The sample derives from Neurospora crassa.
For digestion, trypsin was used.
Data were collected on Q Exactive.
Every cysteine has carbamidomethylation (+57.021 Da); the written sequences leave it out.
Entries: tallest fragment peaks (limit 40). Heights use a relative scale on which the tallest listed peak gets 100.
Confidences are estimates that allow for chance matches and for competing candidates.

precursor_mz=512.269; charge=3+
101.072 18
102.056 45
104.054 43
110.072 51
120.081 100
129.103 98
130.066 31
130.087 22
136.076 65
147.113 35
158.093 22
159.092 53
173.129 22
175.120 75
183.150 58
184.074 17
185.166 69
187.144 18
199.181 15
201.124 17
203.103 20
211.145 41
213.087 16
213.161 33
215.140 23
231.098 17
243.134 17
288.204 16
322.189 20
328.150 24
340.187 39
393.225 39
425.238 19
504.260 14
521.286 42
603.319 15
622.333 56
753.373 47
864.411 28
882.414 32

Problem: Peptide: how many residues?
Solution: A total of 13 residues.

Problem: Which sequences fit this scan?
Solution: IVTEPLEMTQAFR
Conf.: high, 99%

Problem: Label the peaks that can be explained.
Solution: {"y1": 175.120, "y2": 322.189, "y3": 393.225, "y4": 521.286, "y5": 622.333, "y6": 753.373, "y7": 882.414, "b2": 213.161, "y1-NH3": 158.093, "y4-NH3": 504.260, "y7-H2O": 864.411, "b4-H2O": 425.238, "a2": 185.166, "internal VT-CO": 173.129, "internal PL-CO": 183.150, "internal VT": 201.124, "internal TE-CO": 203.103, "internal PL": 211.145, "internal TE-H2O": 213.087, "internal LE-CO": 215.140, "internal TE": 231.098, "internal LE": 243.134, "internal TEP": 328.150, "internal EPL": 340.187, "imm(Q)": 101.072, "imm(E)": 102.056, "imm(M)": 104.054, "imm(F)": 120.081}

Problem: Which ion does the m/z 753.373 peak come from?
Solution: You are looking at y6 at m/z 753.373, which corresponds to the last 6 residues (MTQAFR), charge 1+.

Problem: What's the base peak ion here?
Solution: That's imm(F) at m/z 120.081, in other words the immonium ion of phenylalanine.

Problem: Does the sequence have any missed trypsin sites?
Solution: Count: 0.

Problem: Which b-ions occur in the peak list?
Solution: b2.